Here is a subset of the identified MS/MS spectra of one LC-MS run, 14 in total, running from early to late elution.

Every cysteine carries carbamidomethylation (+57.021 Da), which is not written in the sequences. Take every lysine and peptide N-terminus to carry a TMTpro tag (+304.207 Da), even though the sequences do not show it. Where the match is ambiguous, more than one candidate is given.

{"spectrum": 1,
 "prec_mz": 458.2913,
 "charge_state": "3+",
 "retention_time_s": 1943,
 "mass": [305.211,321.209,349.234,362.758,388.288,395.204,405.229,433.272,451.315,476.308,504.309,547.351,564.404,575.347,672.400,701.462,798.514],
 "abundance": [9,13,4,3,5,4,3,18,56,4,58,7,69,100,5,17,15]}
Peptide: QAAPHLK [99%]
PTMs: only the fixed ones
Precursor mass error: +2.7 ppm
Precursor neutral mass: 1371.852 Da
Stretches of unproven order: none
Explained peaks: {"451.315": "y1", "564.404": "y2", "701.462": "y3", "798.514": "y4", "433.272": "b1", "504.309": "b2", "575.347": "b3", "672.400": "b4", "405.229": "b5^2", "547.351": "a3"}

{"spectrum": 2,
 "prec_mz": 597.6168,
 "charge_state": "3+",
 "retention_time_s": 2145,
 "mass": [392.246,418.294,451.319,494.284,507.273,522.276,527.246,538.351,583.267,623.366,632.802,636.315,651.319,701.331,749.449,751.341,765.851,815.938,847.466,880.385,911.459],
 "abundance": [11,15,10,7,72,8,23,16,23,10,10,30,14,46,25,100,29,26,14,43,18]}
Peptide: SDEDEERVHEEL [99%]
PTMs: only the fixed ones
Precursor mass error: -0.3 ppm
Precursor neutral mass: 1789.829 Da
Stretches of unproven order: E6-R7, E11-L12
Explained peaks: {"527.246": "y4", "911.459": "y7", "392.246": "b1", "507.273": "b2", "636.315": "b3", "751.341": "b4", "880.385": "b5", "583.267": "b7^2", "632.802": "b8^2", "701.331": "b9^2", "765.851": "b10^2", "522.276": "internal-ERVH"}

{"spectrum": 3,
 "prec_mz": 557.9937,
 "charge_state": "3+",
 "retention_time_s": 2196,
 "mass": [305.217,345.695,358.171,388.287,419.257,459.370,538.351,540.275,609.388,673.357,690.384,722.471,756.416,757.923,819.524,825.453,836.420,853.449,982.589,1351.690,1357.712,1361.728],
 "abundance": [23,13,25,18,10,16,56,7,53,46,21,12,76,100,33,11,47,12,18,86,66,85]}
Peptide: NRDYPLASK [99%]
PTMs: only the fixed ones
Precursor mass error: -0.5 ppm
Precursor neutral mass: 1670.959 Da
Stretches of unproven order: R2-D3, S8-K9
Explained peaks: {"538.351": "y2", "609.388": "y3", "722.471": "y4", "819.524": "y5", "982.589": "y6", "419.257": "b1", "690.384": "b3", "345.695": "b3^2", "853.449": "b4", "673.357": "b3-NH3", "836.420": "b4-NH3", "825.453": "a4"}

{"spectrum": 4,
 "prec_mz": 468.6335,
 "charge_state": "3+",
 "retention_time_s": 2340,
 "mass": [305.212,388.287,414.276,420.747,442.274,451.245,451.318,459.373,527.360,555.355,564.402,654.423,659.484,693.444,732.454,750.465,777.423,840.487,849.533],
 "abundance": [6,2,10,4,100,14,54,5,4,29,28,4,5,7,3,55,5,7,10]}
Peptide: HIVGEIK [99%]
PTMs: only the fixed ones
Precursor mass error: -0.5 ppm
Precursor neutral mass: 1402.879 Da
Stretches of unproven order: none
Explained peaks: {"451.318": "y1", "564.402": "y2", "693.444": "y3", "750.465": "y4", "849.533": "y5", "442.274": "b1", "555.355": "b2", "654.423": "b3", "840.487": "b5", "420.747": "b5^2", "732.454": "y4-H2O", "414.276": "a1", "527.360": "a2", "305.212": "tag ion"}

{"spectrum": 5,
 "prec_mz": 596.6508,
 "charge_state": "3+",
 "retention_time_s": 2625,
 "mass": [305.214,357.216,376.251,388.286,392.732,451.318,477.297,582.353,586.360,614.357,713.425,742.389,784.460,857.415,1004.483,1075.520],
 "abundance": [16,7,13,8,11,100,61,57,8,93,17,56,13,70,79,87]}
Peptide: ATHVAFDCMK [99%]
PTMs: only the fixed ones
Precursor mass error: -2.8 ppm
Precursor neutral mass: 1786.931 Da
Stretches of unproven order: none
Explained peaks: {"451.318": "y1", "582.353": "y2", "742.389": "y3", "857.415": "y4", "1004.483": "y5", "1075.520": "y6", "376.251": "b1", "477.297": "b2", "614.357": "b3", "713.425": "b4", "357.216": "b4^2", "784.460": "b5", "392.732": "b5^2", "586.360": "a3", "305.214": "tag ion"}

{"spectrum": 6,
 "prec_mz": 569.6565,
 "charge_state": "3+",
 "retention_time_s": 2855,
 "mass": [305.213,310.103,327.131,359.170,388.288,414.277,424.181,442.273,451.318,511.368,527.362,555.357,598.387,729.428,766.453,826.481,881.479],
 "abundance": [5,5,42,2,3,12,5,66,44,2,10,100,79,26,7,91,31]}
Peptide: HLPNDPMFK [99%]
PTMs: only the fixed ones
Precursor mass error: +0.3 ppm
Precursor neutral mass: 1705.948 Da
Stretches of unproven order: P3-N4
Explained peaks: {"451.318": "y1", "598.387": "y2", "729.428": "y3", "826.481": "y4", "442.273": "b1", "555.357": "b2", "766.453": "b4", "881.479": "b5", "414.277": "a1", "527.362": "a2", "327.131": "internal-PND", "424.181": "internal-PNDP", "305.213": "tag ion"}

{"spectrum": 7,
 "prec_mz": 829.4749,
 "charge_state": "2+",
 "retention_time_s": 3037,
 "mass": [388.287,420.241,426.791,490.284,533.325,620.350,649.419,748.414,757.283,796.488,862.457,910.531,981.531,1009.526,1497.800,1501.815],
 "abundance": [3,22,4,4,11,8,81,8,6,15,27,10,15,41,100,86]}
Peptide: DLSQNFPTK [99%]
PTMs: only the fixed ones
Precursor mass error: +1.2 ppm
Precursor neutral mass: 1656.935 Da
Stretches of unproven order: P7-K9
Explained peaks: {"649.419": "y3", "796.488": "y4", "910.531": "y5", "420.241": "b1", "533.325": "b2", "620.350": "b3", "748.414": "b4", "862.457": "b5", "1009.526": "b6", "981.531": "a6"}

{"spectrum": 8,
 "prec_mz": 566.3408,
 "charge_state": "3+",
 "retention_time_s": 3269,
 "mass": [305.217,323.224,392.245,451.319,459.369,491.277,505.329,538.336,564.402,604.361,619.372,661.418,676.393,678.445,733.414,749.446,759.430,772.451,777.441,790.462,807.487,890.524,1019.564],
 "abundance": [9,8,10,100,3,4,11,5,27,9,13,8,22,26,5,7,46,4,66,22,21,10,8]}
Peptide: SLNGTIENLK [99%]
PTMs: only the fixed ones
Precursor mass error: -0.6 ppm
Precursor neutral mass: 1696.001 Da
Stretches of unproven order: none
Explained peaks: {"451.319": "y1", "564.402": "y2", "678.445": "y3", "807.487": "y4", "392.245": "b1", "505.329": "b2", "619.372": "b3", "676.393": "b4", "777.441": "b5", "890.524": "b6", "1019.564": "b7", "661.418": "y3-NH3", "790.462": "y4-NH3", "759.430": "b5-H2O", "749.446": "a5"}

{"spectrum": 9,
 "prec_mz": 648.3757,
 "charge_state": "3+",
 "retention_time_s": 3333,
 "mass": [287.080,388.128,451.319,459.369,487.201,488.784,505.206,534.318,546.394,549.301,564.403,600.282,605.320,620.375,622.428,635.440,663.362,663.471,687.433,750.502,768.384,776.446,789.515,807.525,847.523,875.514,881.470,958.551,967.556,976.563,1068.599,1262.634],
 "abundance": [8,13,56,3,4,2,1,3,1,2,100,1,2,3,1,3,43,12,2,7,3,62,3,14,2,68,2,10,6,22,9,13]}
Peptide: TGAELVTCGSVLK [99%]
PTMs: only the fixed ones
Precursor mass error: -0.1 ppm
Precursor neutral mass: 1942.105 Da
Stretches of unproven order: T1-A3
Explained peaks: {"451.319": "y1", "564.403": "y2", "663.471": "y3", "750.502": "y4", "807.525": "y5", "967.556": "y6", "1068.599": "y7", "534.318": "b3", "663.362": "b4", "776.446": "b5", "875.514": "b6", "976.563": "b7", "546.394": "y2-H2O", "789.515": "y5-H2O", "958.551": "b7-H2O", "1262.634": "b10-H2O", "847.523": "a6"}

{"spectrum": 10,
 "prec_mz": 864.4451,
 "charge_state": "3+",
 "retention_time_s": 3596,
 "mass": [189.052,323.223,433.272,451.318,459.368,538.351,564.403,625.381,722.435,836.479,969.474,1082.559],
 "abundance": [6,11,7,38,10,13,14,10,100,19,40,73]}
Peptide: QFSNMGLLSQTEDNPSSK [90%]
PTMs: only the fixed ones
Precursor mass error: -2.3 ppm
Precursor neutral mass: 2590.313 Da
Stretches of unproven order: F2-G6, L8-D13
Explained peaks: {"451.318": "y1", "538.351": "y2", "625.381": "y3", "722.435": "y4", "836.479": "y5", "433.272": "b1", "969.474": "b6", "1082.559": "b7"}

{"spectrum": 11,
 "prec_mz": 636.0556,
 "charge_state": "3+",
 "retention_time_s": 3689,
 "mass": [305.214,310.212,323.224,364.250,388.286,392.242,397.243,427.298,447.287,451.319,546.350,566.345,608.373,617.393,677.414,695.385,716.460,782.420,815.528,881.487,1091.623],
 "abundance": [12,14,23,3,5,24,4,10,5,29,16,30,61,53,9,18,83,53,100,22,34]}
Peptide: AAVAVVPLVSEDK [99%]
PTMs: only the fixed ones
Precursor mass error: +0.9 ppm
Precursor neutral mass: 1905.145 Da
Stretches of unproven order: A1-A2, P7-L8
Explained peaks: {"451.319": "y1", "566.345": "y2", "695.385": "y3", "782.420": "y4", "881.487": "y5", "1091.623": "y7", "447.287": "b2", "546.350": "b3", "617.393": "b4", "716.460": "b5", "815.528": "b6", "310.212": "internal-VPL", "397.243": "internal-PLVS", "305.214": "tag ion"}

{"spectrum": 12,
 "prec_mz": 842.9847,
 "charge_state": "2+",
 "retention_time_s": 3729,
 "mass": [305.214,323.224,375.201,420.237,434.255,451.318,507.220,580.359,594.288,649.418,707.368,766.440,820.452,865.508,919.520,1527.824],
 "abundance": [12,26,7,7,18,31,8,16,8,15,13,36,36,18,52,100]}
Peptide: ECIIVWEK [99%]
PTMs: only the fixed ones
Precursor mass error: +2.0 ppm
Precursor neutral mass: 1683.955 Da
Stretches of unproven order: none
Explained peaks: {"451.318": "y1", "580.359": "y2", "766.440": "y3", "865.508": "y4", "434.255": "b1", "594.288": "b2", "707.368": "b3", "820.452": "b4", "919.520": "b5", "305.214": "tag ion"}

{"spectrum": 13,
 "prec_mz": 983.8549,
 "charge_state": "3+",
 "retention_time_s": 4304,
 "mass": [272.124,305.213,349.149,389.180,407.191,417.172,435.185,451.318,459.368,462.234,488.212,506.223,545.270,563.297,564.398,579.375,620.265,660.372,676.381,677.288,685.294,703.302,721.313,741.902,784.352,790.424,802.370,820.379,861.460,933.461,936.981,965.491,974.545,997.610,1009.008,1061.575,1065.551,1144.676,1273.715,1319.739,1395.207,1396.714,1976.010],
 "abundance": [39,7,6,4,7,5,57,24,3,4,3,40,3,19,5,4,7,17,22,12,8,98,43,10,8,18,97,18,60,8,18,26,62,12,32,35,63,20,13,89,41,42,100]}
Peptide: EELNAISGPNEFAEFYNRLK [99%]
PTMs: only the fixed ones
Precursor mass error: -3.4 ppm
Precursor neutral mass: 2948.543 Da
Stretches of unproven order: E1-E2, G8-A13, Y16-R18
Explained peaks: {"451.318": "y1", "564.398": "y2", "997.610": "y5", "1144.676": "y6", "1273.715": "y7", "1976.010": "y14", "563.297": "b2", "676.381": "b3", "790.424": "b4", "861.460": "b5", "974.545": "b6", "1061.575": "b7", "488.212": "internal-PNEF", "305.213": "tag ion"}

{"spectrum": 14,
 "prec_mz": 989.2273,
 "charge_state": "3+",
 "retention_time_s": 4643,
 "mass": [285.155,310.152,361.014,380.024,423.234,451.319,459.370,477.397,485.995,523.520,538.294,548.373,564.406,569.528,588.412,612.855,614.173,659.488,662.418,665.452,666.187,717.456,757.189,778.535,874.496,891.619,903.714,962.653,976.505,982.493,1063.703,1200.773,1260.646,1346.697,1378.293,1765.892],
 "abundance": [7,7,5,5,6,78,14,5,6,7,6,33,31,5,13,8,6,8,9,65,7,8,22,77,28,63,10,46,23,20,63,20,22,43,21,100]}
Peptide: RYNEDLELEDAIHTAILTLK [90%]
PTMs: only the fixed ones
Precursor mass error: +6.2 ppm
Precursor neutral mass: 2964.660 Da
Stretches of unproven order: R1-D5, L6-I12
Explained peaks: {"451.319": "y1", "564.406": "y2", "665.452": "y3", "778.535": "y4", "891.619": "y5", "962.653": "y6", "1063.703": "y7", "1200.773": "y8", "982.493": "b5", "1765.892": "b12", "310.152": "internal-HTA", "423.234": "internal-AIHT"}

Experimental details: Derived from Homo sapiens. Experimental condition: run type: fraction series; extract: whole proteome (no phospho-enrichment); tmt channels: vehicle (DMSO) or ALK inhibitor (AL1), monoculture or coculture with fibroblasts, 4 replicates each; fraction: 17. Proteolytic enzyme: trypsin. These spectra were measured on Q Exactive.